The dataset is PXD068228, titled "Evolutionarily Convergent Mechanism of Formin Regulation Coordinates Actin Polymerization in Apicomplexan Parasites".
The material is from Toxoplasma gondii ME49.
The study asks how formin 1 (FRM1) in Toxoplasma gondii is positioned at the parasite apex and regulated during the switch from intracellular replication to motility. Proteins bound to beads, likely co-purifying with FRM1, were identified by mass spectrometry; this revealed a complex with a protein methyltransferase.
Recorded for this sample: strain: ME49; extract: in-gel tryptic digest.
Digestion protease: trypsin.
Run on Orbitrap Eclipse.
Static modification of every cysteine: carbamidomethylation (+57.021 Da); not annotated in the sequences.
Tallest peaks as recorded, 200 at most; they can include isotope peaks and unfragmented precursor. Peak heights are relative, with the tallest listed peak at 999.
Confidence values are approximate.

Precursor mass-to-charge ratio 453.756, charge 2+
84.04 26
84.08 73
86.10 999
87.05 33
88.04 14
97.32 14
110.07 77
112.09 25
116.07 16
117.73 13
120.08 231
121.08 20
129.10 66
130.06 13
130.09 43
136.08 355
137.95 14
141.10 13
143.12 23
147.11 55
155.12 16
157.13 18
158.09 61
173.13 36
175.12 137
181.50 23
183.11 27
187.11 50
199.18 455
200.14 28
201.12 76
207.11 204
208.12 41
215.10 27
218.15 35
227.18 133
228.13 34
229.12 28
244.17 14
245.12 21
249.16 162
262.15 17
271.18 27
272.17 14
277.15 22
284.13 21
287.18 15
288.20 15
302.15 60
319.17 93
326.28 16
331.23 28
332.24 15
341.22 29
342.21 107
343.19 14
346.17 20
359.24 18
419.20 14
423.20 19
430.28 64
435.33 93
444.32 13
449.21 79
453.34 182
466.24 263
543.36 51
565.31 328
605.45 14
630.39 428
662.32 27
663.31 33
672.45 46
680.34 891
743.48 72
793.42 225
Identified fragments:
mz,ion
175.12,y1
262.15,y2
319.17,y3
466.24,y4
565.31,y5
680.34,y6
793.42,y7
227.18,b2
342.21,b3
158.09,y1-NH3
245.12,y2-NH3
302.15,y3-NH3
449.21,y4-NH3
662.32,y6-H2O
663.31,y6-NH3
199.18,a2
187.11,internal DV-CO
201.12,internal LD-CO
215.10,internal DV
229.12,internal LD
86.10,Imm-L/I
88.04,Imm-D
112.09,Imm-R-NH3
120.08,Imm-F
121.08,Imm-F iso1
Hits:
1. LLDVFGSR (99%)
Elemental formula: C41H67N11O12; Share of listed intensity explained: 62%; Bonds covered: 7 of 7; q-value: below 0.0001; Taxon: Toxoplasma gondii; Stretches of unproven order: none